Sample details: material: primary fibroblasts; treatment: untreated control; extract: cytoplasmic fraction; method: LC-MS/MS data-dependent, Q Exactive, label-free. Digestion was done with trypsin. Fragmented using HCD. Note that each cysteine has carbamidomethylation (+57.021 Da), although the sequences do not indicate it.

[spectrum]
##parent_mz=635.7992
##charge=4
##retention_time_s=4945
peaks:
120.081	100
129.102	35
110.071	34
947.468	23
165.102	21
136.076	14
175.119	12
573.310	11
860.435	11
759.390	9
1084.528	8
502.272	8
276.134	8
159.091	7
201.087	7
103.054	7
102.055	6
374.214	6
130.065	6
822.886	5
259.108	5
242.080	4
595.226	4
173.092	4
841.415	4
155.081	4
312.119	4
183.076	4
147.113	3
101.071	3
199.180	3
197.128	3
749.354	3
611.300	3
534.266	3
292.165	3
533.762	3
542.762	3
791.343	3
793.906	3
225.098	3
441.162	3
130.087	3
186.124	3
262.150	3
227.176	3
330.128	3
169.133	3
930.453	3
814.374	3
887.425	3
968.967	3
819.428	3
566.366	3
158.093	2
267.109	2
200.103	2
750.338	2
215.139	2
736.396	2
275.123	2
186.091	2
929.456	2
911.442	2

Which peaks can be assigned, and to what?
175.119,y1
374.214,y3
502.272,y4
573.310,y5
759.390,y6
860.435,y7
947.468,y8
1084.528,y9
542.762,y9++
611.300,y10++
749.354,y12++
822.886,y13++
276.134,b2
158.093,y1-NH3
929.456,y8-H2O
533.762,y9-H2O++
814.374,y13-NH3++
259.108,b2-NH3
173.092,internal EA-CO
183.076,internal EA-H2O
200.103,internal AQ
201.087,internal EA
225.098,internal HS
267.109,internal EH
275.123,internal HH
292.165,internal YK
312.119,internal EAE-H2O
330.128,internal EAE
101.071,Imm-Q
102.055,Imm-E
110.071,Imm-H
120.081,Imm-F
136.076,Imm-Y
159.091,Imm-W
534.266,y9-H2O++ isotope
930.453,y8-H2O isotope

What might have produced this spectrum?
FQEAEYKFFEHHSTWAQAQR (0.99)

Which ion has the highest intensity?
m/z 120.081 is Imm-F: the immonium ion of phenylalanine.

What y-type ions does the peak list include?
y1, y3, y4, y5, y6, y7, y8, y9, y10, y12 and y13.

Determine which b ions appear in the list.
b2.